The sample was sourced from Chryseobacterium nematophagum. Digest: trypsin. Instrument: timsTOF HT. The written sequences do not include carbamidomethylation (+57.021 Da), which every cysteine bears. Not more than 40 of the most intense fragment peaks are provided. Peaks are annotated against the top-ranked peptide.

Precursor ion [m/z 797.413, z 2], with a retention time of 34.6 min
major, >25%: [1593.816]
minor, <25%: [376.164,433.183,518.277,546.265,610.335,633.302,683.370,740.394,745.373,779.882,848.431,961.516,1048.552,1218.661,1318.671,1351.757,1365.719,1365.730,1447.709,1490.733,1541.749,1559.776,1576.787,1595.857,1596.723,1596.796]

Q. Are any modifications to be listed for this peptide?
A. No, there is none to report.

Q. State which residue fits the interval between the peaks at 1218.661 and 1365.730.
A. The spacing comes out at 147.069. That corresponds to phenylalanine (F), residue mass 147.068.

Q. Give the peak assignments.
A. y4 = 518.28, y7 +SKD = 848.43, y9 +SL = 1048.55, y11 +GL = 1218.66, y12 +F = 1365.73, y12++ = 683.37, y13++ +N = 740.39, b3 +NNF = 376.16, b4 +G = 433.18, b5 +L = 546.27, b6 +S = 633.30, b9 +LSK = 961.52, b12 +DEI = 1318.67, b13 +E = 1447.71, prec = 1593.82

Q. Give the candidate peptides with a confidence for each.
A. NNFGLSLSKDEIEK
Confidence in the match: 99%